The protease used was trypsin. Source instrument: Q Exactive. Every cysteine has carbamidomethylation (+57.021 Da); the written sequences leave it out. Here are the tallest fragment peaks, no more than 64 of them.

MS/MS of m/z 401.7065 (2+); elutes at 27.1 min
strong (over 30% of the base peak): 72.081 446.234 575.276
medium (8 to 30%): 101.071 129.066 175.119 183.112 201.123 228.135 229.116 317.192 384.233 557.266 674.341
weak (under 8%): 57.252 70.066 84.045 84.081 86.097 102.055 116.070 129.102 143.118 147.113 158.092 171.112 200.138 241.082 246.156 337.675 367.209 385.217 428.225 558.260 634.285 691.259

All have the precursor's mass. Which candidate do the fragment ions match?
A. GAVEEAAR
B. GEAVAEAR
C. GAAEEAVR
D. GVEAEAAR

It is A, GAVEEAAR.

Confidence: 99%
Fragment annotation: 72.081 imm(V); 84.045 imm(E-H2O); 101.071 a2; 102.055 imm(E); 129.066 b2; 143.118 int(AV-CO); 158.092 y1-NH3; 171.112 int(AV); 175.119 y1; 200.138 a3; 201.123 int(VE-CO); 228.135 b3; 229.116 int(VE); 246.156 y2; 317.192 y3; 337.675 y6^2; 428.225 y4-H2O; 446.234 y4; 575.276 y5; 674.341 y6